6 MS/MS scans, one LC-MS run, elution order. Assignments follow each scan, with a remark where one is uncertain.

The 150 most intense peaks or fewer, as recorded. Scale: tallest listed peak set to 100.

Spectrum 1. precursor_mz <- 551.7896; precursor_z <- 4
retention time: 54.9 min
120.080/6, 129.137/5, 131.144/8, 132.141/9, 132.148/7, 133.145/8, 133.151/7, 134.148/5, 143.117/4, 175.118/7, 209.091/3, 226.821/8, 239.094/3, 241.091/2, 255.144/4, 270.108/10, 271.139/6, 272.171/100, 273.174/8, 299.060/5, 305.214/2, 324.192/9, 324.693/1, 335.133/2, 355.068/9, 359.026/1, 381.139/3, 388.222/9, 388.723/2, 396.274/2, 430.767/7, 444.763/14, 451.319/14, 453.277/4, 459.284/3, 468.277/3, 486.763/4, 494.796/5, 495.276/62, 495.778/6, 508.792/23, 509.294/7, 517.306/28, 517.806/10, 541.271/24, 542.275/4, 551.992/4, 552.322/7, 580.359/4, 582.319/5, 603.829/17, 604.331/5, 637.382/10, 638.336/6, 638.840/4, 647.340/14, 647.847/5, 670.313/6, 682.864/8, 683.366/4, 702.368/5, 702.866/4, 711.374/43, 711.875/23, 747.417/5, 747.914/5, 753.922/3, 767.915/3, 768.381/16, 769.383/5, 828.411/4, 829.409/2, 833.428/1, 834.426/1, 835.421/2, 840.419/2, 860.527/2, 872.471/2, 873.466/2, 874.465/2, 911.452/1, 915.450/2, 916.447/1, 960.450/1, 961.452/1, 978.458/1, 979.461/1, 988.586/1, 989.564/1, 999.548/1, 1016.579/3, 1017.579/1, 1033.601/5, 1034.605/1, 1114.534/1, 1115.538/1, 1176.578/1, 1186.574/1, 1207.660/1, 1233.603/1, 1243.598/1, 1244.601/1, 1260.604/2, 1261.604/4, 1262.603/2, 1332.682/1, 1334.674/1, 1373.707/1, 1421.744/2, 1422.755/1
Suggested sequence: (tmtpro)-RADQIQW(kyn)SAGIEPGDPR 90%
Calculated monoisotopic mass: 2203.1306 Da | Share of listed intensity explained: 59% | Cleavages seen: 12 of 16 | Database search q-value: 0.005
Assigned peaks:
* 129.137 = reporter ion
* 131.144 = reporter ion
* 132.141 = reporter ion
* 132.148 = reporter ion
* 133.145 = reporter ion
* 133.151 = reporter ion
* 134.148 = reporter ion
* 175.118 = y1
* 255.144 = y2-NH3
* 270.108 = int(PGD)
* 271.139 = y5^2
* 272.171 = y2
* 273.174 = y2 13C
* 305.214 = cleaved tag
* 324.192 = b3^2
* 324.693 = b3^2 13C
* 388.222 = b4^2
* 388.723 = b4^2 13C
* 444.763 = b5^2
* 508.792 = b6^2
* 509.294 = b6^2 13C
* 541.271 = y5
* 542.275 = y5 13C
* 603.829 = b7^2
* 604.331 = b7^2 13C
* 638.336 = b8-H2O^2
* 638.840 = b8-H2O^2 13C
* 647.340 = b8^2
* 647.847 = b8^2 13C
* 670.313 = y6
* 682.864 = b9^2
* 683.366 = b9^2 13C
* 702.368 = b10-H2O^2
* 702.866 = b10-H2O^2 13C
* 711.374 = b10^2
* 711.875 = b10^2 13C
* 767.915 = b11^2
* 840.419 = y8
* 911.452 = y9
* 988.586 = a6
* 999.548 = b6-NH3
* 1016.579 = b6
* 1017.579 = b6 13C
* 1421.744 = b10
* 1422.755 = b10 13C

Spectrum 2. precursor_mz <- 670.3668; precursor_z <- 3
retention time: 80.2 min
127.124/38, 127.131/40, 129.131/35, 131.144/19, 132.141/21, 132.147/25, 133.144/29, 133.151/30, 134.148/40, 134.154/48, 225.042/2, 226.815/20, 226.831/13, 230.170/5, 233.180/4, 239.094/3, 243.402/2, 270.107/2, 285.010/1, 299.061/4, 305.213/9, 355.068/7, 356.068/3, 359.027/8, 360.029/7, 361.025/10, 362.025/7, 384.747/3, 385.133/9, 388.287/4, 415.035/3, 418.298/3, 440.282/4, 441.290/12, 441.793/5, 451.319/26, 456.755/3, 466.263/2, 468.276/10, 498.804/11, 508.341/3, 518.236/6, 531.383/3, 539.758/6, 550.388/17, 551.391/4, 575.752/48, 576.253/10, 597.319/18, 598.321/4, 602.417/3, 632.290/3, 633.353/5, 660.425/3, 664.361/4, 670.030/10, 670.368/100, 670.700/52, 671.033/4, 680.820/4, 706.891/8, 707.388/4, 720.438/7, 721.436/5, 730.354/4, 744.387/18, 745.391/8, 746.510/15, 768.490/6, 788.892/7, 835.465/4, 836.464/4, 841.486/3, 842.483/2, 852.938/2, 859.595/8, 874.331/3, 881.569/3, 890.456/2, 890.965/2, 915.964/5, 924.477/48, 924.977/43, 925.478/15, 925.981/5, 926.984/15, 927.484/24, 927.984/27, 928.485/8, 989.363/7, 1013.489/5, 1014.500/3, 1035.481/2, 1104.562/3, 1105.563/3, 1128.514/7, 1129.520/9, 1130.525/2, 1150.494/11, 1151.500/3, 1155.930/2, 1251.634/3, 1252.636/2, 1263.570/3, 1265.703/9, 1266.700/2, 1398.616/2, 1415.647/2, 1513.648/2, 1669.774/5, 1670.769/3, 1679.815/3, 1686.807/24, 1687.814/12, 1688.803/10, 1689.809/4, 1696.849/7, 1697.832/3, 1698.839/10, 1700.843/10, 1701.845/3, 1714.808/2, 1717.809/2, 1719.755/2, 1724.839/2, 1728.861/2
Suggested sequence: none found

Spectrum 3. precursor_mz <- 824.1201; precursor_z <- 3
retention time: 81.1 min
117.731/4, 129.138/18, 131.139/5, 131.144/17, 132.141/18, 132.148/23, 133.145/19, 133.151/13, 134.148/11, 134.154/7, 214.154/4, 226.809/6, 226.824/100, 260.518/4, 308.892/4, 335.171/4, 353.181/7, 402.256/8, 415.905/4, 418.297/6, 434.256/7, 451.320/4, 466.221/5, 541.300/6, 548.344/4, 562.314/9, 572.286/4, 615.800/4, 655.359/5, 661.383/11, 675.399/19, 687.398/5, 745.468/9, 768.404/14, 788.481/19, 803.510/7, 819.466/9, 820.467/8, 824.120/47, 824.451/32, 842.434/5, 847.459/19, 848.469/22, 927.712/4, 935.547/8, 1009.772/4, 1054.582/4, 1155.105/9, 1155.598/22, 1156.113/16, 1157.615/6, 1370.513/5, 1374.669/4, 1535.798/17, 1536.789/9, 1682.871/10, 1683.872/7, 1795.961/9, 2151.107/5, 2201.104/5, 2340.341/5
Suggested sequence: (tmtpro)-EQIIFPEIDYDK(tmtpro)VD(-h2o)R 85%
Calculated monoisotopic mass: 2469.3401 Da | Share of listed intensity explained: 51% | Cleavages seen: 8 of 14 | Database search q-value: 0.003
Assigned peaks:
* 129.138 = reporter ion
* 131.139 = reporter ion
* 131.144 = reporter ion
* 132.141 = reporter ion
* 132.148 = reporter ion
* 133.145 = reporter ion
* 133.151 = reporter ion
* 134.148 = reporter ion
* 134.154 = reporter ion
* 402.256 = y4^2
* 434.256 = b1
* 541.300 = y6^2
* 562.314 = b2
* 655.359 = y8^2
* 675.399 = b3
* 768.404 = y10^2
* 788.481 = b4
* 803.510 = y4
* 824.120 = prec^3
* 824.451 = prec^3 13C
* 935.547 = b5
* 1535.798 = y10
* 1536.789 = y10 13C
* 1682.871 = y11
* 1683.872 = y11 13C
* 1795.961 = y12

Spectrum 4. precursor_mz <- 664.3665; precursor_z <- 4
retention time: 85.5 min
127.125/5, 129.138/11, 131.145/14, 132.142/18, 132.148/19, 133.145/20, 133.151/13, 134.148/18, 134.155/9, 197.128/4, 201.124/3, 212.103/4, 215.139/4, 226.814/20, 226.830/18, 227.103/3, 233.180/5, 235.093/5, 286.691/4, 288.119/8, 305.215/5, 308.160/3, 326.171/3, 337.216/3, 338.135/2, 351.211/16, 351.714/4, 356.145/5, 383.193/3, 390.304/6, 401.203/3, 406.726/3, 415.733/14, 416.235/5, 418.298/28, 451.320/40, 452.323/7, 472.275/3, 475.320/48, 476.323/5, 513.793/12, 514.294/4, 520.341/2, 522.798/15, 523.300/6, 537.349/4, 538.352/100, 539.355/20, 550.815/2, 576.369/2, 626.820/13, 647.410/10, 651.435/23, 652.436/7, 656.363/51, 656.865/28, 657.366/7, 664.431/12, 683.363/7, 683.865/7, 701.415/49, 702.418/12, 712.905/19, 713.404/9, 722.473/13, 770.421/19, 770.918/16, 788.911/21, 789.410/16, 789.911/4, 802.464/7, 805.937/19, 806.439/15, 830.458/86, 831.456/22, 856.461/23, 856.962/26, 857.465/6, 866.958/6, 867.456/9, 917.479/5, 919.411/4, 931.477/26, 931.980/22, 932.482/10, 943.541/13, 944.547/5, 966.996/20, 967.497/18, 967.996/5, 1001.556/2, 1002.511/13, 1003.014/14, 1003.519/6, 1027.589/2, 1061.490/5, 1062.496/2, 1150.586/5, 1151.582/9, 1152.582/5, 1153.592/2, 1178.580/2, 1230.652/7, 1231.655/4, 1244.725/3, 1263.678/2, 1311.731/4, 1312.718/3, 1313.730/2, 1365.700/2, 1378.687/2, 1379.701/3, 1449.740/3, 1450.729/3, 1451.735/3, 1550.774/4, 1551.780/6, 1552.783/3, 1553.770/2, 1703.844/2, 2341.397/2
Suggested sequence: (tmtpro)-LGPEEITADIPNVGEAALSK(tmtpro) with a sodium ion in place of a proton (+21.982 Da); the site is not settled 90%
Assigned peaks:
* 127.125 = reporter ion
* 129.138 = reporter ion
* 131.145 = reporter ion
* 132.142 = reporter ion
* 132.148 = reporter ion
* 133.145 = reporter ion
* 133.151 = reporter ion
* 134.148 = reporter ion
* 134.155 = reporter ion
* 197.128 = int(IT-H2O)
* 201.124 = int(LS)
* 212.103 = int(PN)
* 215.139 = int(IT)
* 227.103 = int(PE)
* 288.119 = int(TAD)
* 305.215 = cleaved tag
* 326.171 = int(DIP)
* 338.135 = int(PEE-H2O)
* 356.145 = int(PEE)
* 390.304 = a1
* 401.203 = int(ITAD)
* 418.298 = b1
* 451.320 = y1
* 452.323 = y1 13C
* 475.320 = b2
* 476.323 = b2 13C
* 520.341 = y2-H2O
* 538.352 = y2
* 539.355 = y2 13C
* 550.815 = y8^2
* 651.435 = y3
* 652.436 = y3 13C
* 656.363 = y10^2
* 656.865 = y10^2 13C
* 657.366 = y10^2 13C2
* 701.415 = b4
* 702.418 = b4 13C
* 712.905 = y11^2
* 713.404 = y11^2 13C
* 722.473 = y4
* 770.421 = y12^2
* 770.918 = y12^2 13C
* 802.464 = a5
* 805.937 = y13^2
* 806.439 = y13^2 13C
* 830.458 = b5
* 831.456 = b5 13C
* 856.461 = y14^2
* 856.962 = y14^2 13C
* 857.465 = y14^2 13C2
* 943.541 = b6
* 944.547 = b6 13C
* 1001.556 = y7
* 1230.652 = b9
* 1231.655 = b9 13C
* 1311.731 = y10

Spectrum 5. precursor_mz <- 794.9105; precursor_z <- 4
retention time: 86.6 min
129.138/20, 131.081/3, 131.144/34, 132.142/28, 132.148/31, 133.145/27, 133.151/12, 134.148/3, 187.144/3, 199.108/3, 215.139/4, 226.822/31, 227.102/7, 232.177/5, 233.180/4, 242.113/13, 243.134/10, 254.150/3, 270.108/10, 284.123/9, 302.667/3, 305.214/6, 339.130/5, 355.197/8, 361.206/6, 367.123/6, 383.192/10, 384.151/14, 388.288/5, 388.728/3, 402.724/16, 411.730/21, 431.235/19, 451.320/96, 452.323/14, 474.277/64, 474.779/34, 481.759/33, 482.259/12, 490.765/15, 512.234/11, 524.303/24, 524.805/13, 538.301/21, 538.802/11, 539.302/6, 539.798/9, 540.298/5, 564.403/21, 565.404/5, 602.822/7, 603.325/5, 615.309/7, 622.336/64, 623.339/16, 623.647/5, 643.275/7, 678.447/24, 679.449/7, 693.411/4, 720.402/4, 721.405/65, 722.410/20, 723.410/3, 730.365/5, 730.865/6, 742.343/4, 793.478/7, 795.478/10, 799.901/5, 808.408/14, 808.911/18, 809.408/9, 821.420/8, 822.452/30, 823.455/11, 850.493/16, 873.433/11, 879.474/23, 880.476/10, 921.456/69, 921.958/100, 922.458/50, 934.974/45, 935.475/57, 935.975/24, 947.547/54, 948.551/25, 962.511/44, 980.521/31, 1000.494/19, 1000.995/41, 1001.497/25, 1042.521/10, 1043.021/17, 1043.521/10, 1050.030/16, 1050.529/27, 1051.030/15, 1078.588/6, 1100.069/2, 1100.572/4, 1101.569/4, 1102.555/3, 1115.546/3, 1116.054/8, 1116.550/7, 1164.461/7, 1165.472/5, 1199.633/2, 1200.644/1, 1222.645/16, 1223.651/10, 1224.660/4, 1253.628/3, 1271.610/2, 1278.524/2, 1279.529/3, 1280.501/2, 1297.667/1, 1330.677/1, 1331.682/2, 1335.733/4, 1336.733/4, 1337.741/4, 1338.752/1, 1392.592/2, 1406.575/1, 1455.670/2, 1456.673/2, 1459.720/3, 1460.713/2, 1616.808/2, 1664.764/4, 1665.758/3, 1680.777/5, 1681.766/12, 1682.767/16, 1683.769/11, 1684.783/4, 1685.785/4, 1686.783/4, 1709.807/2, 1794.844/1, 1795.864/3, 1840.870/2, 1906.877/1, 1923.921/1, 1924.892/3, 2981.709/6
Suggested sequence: unidentified

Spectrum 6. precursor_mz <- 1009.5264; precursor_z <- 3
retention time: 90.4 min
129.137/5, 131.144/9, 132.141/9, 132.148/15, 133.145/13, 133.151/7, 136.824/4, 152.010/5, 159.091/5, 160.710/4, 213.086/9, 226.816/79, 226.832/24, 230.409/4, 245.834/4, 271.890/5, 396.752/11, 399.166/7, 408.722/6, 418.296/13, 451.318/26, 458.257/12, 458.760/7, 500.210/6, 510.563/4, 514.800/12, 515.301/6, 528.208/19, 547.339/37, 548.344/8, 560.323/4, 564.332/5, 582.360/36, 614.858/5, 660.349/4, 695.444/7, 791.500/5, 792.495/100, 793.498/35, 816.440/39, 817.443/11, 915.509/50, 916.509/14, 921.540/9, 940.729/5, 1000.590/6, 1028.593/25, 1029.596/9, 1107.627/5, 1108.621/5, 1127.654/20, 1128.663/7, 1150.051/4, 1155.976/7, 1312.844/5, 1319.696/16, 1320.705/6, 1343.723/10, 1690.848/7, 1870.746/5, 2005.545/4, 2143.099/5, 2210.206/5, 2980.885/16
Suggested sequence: (tmtpro)-IEPGDVLVTDM(ox)TDPDWEPIMK(tmtpro) as its M+1 isotope 90%
Calculated monoisotopic mass: 3024.5321 Da | Share of listed intensity explained: 70% | Cleavages seen: 14 of 20 | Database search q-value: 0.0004
Assigned peaks:
* 129.137 = reporter ion
* 131.144 = reporter ion
* 132.141 = reporter ion
* 132.148 = reporter ion
* 133.145 = reporter ion
* 133.151 = reporter ion
* 159.091 = imm. W
* 213.086 = int(DP)
* 396.752 = y4^2
* 399.166 = int(PDW)
* 418.296 = b1
* 451.318 = y1
* 528.208 = int(PDWE)
* 547.339 = b2
* 548.344 = b2 13C
* 582.360 = y2
* 660.349 = y8^2
* 695.444 = y3
* 792.495 = y4
* 793.498 = y4 13C
* 816.440 = b5
* 817.443 = b5 13C
* 915.509 = b6
* 916.509 = b6 13C
* 921.540 = y5
* 1000.590 = a7
* 1028.593 = b7
* 1029.596 = b7 13C
* 1107.627 = y6
* 1108.621 = y6 13C
* 1127.654 = b8
* 1128.663 = b8 13C
* 1319.696 = y8
* 1320.705 = y8 13C
* 1343.723 = b10

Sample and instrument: Enzyme used for proteolysis: trypsin. Acquired on Orbitrap Fusion Lumos.